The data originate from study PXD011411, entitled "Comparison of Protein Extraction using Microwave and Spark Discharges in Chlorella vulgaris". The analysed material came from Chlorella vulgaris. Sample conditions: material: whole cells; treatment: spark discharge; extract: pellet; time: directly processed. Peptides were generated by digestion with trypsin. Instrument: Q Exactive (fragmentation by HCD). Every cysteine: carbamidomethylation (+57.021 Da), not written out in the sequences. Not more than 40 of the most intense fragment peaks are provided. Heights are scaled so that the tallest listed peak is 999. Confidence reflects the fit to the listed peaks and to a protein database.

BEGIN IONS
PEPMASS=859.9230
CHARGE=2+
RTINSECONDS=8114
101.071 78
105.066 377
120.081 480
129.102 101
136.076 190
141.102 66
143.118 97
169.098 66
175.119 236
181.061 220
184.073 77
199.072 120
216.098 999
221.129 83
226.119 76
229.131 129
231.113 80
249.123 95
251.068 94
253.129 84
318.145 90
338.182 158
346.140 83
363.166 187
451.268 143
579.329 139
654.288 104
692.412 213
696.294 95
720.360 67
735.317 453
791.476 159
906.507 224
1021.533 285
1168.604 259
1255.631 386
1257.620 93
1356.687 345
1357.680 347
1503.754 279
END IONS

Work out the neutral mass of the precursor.
Taking the proton mass 1.00728 off the m/z and then multiplying by 2 gives 1717.831 Da.

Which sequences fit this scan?
SQFTSFDDVLQLYR [confident]

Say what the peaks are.
y1 +R at 175.12, y2 +Y at 338.18, y3 +L at 451.27, y4 +Q at 579.33, y5 +L at 692.41, y6 +V at 791.48, y7 +D at 906.51, y8 +D at 1021.53, y9 +F at 1168.60, y10 +S at 1255.63, y11 +T at 1356.69, y12 +F at 1503.75, b2 +SQ at 216.10, b3 +F at 363.17, b2-NH3 at 199.07, b3-NH3 at 346.14, internal-FT-CO at 221.13, internal-FT-H2O at 231.11, internal-FT at 249.12, immonium Q at 101.07, immonium F at 120.08, immonium Y at 136.08, y11 iso1 at 1357.68

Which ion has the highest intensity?
Identity of m/z 216.098: b2 - the first 2 residues (SQ), charge 1+.

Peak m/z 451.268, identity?
That peak, m/z 451.268, is y3: the last 3 residues (LYR), charge 1+.